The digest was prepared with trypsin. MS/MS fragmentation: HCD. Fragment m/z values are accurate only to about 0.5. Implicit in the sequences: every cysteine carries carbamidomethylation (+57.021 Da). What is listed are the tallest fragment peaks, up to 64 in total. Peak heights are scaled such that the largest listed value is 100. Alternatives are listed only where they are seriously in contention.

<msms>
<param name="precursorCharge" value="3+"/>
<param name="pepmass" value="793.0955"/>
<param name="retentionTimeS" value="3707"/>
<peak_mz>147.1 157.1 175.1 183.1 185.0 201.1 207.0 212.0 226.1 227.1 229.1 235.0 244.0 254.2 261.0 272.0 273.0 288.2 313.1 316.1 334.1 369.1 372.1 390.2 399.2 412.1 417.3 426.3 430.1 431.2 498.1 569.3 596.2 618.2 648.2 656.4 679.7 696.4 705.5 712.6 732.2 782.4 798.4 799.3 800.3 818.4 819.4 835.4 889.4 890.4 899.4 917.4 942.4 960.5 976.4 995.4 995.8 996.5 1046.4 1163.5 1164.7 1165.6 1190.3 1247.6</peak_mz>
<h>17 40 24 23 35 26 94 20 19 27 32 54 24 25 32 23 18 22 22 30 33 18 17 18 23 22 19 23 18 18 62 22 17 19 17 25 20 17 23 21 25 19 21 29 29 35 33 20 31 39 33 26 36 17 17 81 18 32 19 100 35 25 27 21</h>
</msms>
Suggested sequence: LSAVISEVVSQTPAPTTQAAGPPR
Assignment confidence: 90%
Molecular formula: C103H173N29O35; Mass error: -0.1 ppm; Intensity explained: 36%; Bond coverage: 10 of 23; Measured neutral mass: 2376.265 Da
Peak annotations:
175.1: y1
369.1: y3
185.0: y3++
426.3: y4
696.4: y7
399.2: y8++
995.4: y10
498.1: y10++
1163.5: y12
201.1: b2
799.3: b8
656.4: b13++
976.4: b20++
157.1: y1-H2O
183.1: b2-H2O
244.0: a3
254.2: b3-H2O or y2-H2O
272.0: y2 or b3
1164.7: y12 isotope